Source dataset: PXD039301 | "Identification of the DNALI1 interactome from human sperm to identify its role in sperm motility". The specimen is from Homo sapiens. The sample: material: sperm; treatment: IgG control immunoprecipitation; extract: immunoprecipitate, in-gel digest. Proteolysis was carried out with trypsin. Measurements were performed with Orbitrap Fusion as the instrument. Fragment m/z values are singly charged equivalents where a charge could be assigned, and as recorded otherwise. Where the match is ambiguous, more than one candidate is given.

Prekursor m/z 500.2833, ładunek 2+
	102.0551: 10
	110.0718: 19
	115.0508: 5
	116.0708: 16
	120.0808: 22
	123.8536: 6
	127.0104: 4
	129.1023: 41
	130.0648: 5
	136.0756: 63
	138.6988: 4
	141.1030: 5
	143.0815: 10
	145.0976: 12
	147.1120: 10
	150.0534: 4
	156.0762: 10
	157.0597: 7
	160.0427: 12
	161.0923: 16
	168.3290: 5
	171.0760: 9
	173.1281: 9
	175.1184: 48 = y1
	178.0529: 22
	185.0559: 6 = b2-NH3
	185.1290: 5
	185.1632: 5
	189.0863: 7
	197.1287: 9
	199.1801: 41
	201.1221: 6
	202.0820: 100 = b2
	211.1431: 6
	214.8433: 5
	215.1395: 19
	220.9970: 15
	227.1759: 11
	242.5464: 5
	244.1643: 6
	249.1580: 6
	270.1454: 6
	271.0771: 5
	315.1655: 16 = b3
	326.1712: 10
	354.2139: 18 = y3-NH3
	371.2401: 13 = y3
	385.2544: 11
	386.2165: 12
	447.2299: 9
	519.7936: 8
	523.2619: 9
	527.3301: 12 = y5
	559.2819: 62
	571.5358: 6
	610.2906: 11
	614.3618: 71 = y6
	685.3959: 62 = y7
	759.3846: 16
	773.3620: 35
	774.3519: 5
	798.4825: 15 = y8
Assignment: SNLASGVPVR (0.99)
PTMs: none | Elemental formula: C42H74N14O14 | Calculated mass: 998.5509 Da | Explained intensity: 35% | Precursor neutral mass: 998.552 Da | Termini: one end was not made by the enzyme | Residues whose order the peaks leave open: S1-N2, G6-V7, P8-V9